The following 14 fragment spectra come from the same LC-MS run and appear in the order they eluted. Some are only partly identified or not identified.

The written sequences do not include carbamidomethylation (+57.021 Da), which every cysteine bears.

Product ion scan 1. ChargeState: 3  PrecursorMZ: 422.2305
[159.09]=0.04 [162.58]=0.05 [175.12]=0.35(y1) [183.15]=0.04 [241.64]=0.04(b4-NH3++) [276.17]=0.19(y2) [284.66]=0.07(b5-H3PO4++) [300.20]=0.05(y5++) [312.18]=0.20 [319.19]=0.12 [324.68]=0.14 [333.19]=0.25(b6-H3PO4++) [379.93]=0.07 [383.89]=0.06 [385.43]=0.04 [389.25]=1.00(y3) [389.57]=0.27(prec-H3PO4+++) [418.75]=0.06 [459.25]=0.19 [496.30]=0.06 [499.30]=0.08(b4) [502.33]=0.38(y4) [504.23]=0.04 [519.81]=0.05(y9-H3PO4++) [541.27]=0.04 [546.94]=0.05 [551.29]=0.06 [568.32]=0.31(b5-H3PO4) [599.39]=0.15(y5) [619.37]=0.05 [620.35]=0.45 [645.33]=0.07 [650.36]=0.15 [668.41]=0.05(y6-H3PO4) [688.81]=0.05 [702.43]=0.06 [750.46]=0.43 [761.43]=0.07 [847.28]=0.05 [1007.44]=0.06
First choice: KRVDS[Phospho]PLLTR (99%)

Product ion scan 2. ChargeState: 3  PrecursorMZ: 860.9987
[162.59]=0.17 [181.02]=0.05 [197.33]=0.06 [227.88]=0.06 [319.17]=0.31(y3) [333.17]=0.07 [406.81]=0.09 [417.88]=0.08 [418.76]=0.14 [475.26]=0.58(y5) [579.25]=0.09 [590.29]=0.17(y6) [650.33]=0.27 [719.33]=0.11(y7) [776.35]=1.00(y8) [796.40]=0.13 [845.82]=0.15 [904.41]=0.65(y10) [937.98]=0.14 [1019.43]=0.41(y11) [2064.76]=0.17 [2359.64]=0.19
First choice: KS[Phospho]KFDSDDEDGEEDGAGEDGVSGR (50%) / KSKFDS[Phospho]DDEDGEEDGAGEDGVSGR (40%)

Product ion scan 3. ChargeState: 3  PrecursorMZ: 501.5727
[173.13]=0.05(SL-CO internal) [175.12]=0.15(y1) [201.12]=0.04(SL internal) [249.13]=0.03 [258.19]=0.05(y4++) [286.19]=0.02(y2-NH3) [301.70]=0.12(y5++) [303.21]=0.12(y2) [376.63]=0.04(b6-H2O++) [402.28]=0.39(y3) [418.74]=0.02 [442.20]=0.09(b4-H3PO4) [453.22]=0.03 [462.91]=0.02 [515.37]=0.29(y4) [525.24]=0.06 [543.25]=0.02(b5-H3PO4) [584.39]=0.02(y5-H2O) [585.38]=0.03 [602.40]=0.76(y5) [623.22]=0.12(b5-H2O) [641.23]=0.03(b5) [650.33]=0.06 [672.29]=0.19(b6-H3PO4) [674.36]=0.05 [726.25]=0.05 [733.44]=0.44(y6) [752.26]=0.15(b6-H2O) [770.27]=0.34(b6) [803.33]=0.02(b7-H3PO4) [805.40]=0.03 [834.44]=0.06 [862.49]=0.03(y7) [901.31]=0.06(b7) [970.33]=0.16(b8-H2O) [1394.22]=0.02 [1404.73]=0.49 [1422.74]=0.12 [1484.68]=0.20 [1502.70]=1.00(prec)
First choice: SRS[Phospho]ETEMSLVKR (75%) / S[Phospho]RSETEMSLVKR (25%)

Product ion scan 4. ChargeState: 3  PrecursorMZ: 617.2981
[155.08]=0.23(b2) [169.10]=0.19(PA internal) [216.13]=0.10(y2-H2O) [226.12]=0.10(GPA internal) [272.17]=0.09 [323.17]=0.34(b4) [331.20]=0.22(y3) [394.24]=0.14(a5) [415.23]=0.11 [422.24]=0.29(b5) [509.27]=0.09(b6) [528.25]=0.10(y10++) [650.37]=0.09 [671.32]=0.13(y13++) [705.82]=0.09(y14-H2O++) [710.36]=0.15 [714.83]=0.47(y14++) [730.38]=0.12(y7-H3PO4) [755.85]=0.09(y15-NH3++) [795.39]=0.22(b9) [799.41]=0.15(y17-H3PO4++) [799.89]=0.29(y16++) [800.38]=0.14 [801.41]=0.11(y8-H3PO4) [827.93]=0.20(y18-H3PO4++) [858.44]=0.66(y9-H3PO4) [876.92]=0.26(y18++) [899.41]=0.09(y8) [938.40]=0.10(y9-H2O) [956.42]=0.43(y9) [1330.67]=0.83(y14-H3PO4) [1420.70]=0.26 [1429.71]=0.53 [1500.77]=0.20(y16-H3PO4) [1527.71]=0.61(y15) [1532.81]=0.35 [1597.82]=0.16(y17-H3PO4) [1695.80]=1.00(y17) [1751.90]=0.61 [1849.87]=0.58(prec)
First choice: PGPAVSATNVGASSRS[Phospho]PSK (60%) / PGPAVSATNVGASS[Phospho]RSPSK (20%) / PGPAVSATNVGAS[Phospho]SRSPSK (10%)

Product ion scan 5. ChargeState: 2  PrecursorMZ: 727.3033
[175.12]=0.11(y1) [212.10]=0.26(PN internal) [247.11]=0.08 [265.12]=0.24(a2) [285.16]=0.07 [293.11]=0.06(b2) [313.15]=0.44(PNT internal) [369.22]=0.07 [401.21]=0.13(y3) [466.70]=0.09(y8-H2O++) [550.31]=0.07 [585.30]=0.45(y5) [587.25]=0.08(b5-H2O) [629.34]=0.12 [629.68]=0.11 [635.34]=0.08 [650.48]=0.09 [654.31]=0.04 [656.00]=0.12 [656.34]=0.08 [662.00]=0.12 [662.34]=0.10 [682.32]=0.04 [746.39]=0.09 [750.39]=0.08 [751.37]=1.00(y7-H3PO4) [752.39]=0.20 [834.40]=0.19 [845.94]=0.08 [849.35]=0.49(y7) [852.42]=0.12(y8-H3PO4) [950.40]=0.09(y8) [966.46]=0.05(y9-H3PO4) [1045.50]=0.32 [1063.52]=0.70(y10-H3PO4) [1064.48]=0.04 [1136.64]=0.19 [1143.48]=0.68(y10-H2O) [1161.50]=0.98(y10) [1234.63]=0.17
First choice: EYPNTPS[Phospho]PSPER (98%)

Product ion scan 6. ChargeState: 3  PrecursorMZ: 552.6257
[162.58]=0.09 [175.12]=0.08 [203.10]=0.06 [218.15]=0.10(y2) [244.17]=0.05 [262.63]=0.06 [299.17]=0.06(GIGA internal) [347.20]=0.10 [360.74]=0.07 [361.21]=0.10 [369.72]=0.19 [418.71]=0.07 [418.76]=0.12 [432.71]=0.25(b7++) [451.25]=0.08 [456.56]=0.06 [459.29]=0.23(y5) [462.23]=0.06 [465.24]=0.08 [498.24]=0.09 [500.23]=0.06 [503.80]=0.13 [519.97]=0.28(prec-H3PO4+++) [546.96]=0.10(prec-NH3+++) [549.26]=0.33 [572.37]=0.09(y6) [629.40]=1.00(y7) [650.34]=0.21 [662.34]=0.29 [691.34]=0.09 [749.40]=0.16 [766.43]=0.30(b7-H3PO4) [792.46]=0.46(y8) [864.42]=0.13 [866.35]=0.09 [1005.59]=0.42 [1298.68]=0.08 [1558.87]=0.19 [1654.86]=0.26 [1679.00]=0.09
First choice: LKRNS[Phospho]NAYGIGALAK (90%)

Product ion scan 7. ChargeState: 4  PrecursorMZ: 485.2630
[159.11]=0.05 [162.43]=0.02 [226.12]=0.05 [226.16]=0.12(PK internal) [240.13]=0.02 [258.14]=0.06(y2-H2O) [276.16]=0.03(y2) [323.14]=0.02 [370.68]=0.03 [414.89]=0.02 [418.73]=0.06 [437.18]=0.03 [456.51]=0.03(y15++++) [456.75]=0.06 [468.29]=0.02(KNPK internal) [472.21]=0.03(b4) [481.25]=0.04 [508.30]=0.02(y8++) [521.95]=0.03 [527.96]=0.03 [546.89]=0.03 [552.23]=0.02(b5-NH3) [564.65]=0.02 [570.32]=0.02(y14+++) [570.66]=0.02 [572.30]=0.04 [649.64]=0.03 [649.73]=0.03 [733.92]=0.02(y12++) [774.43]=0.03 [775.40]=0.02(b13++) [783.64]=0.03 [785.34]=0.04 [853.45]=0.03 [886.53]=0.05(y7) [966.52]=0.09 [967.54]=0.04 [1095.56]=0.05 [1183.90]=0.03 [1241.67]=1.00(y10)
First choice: DNKNPKPEELRDIIEK (90%)

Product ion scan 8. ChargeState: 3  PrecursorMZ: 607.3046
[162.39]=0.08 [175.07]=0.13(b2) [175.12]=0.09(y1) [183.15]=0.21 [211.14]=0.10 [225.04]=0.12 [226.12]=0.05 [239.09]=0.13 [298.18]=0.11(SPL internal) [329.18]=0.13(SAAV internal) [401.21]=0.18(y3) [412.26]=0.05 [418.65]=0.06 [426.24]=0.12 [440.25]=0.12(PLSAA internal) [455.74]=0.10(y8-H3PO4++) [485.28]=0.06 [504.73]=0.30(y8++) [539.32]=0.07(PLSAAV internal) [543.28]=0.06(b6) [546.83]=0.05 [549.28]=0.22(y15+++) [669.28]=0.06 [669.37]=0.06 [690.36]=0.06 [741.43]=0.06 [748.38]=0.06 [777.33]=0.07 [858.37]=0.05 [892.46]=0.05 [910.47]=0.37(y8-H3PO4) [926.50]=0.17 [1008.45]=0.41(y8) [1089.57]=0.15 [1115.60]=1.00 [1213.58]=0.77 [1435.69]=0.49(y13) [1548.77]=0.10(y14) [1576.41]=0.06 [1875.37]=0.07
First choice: SSPLSAAVVPQKSS[Phospho]PER (70%) / SSPLSAAVVPQKS[Phospho]SPER (20%)

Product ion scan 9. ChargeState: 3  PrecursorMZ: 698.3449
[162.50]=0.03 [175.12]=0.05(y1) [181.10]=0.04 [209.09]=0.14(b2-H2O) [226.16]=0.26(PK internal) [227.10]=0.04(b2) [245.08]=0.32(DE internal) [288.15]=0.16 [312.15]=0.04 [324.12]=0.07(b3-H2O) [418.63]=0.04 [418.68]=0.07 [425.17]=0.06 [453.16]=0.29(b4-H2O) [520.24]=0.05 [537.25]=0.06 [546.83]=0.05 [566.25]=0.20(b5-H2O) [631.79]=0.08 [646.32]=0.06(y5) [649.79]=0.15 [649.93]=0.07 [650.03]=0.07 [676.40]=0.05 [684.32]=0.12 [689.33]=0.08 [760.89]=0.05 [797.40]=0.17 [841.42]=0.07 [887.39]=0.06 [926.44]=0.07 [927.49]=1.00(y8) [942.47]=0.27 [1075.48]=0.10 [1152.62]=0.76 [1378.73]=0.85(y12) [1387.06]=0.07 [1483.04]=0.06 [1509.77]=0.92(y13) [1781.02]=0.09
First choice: EPDEIMPEPKPALNVEER (90%)

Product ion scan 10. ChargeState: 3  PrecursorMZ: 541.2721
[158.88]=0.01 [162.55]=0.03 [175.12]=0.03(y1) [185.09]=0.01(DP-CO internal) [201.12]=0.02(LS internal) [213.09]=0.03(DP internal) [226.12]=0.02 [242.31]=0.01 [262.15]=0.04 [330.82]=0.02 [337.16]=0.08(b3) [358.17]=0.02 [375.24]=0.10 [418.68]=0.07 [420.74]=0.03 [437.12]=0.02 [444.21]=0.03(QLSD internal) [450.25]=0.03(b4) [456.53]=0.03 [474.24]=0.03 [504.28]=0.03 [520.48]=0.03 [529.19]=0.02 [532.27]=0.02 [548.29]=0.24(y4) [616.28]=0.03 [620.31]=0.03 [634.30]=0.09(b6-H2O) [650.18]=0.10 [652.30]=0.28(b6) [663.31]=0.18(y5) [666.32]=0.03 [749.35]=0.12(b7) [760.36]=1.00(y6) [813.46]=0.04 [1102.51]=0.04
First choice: AHQLSDPLPDLMER (99%)

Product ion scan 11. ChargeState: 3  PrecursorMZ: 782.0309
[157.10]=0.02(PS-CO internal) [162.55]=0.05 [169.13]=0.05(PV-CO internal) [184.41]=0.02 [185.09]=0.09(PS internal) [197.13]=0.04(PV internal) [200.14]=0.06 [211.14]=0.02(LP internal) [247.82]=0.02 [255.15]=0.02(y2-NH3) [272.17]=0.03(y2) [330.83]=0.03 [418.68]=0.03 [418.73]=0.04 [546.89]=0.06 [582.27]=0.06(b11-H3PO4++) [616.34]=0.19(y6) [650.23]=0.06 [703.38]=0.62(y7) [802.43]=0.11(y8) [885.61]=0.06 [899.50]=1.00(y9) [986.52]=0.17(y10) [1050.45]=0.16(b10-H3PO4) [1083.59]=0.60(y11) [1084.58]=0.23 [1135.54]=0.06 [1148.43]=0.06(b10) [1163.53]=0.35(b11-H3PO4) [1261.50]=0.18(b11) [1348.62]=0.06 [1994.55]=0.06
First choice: S[Phospho]IEDLHGDSNLPSPVSGSSIPR (80%) / SIEDLHGDS[Phospho]NLPSPVSGSSIPR (10%)

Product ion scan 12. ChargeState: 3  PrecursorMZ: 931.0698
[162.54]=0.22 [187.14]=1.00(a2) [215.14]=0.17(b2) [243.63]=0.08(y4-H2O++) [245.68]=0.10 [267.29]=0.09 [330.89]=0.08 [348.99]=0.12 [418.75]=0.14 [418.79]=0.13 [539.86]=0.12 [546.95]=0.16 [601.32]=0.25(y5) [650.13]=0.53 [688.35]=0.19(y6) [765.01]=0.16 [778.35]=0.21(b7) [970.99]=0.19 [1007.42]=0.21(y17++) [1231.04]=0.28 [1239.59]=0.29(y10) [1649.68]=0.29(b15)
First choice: TLEGPLS[Phospho]PQSSGHT[Phospho]PYYQSPVEEK (40%) / TLEGPLS[Phospho]PQS[Phospho]SGHTPYYQSPVEEK (20%) / TLEGPLS[Phospho]PQSS[Phospho]GHTPYYQSPVEEK (20%)

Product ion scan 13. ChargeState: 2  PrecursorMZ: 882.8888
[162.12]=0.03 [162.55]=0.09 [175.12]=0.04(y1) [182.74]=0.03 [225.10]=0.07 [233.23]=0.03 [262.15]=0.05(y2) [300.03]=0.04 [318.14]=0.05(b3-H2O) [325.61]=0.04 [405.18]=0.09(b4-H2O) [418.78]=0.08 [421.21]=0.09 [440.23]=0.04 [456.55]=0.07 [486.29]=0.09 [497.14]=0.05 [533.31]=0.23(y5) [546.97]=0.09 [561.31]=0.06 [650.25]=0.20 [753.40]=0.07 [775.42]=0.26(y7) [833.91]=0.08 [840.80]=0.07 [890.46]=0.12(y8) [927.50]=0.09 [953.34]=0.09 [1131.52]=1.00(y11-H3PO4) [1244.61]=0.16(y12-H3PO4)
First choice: TSFSIGS[Phospho]DDEIGTLSR (90%)

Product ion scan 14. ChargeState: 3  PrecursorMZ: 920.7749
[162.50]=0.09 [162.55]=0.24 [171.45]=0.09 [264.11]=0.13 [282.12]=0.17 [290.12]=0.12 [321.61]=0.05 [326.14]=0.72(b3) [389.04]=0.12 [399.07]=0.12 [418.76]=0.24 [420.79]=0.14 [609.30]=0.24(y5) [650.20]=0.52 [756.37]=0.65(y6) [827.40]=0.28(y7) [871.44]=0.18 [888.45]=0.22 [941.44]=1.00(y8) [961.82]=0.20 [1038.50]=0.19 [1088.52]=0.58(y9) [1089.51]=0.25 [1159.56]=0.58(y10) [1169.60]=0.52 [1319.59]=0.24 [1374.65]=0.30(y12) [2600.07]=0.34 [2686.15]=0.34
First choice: STHPLLNKS[Phospho]QSLTNAFNAFGETFR (45%) / STHPLLNKSQS[Phospho]LTNAFNAFGETFR (40%)

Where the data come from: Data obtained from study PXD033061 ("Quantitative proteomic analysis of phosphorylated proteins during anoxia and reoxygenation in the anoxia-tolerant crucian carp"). Species: Carassius carassius. Brain tissue lysed, acetone-precipitated, reduced, alkylated and trypsin-digested; phosphopeptides enriched on TiO2; nano-LC C18 50 cm, 180 min gradient; Q Exactive data-dependent top-10 HCD, label-free quantitation. Sample details: material: brain; extract: phosphopeptides (TiO2 enrichment). Digestion of the proteins employed trypsin. The experiment used Q Exactive as its mass spectrometer.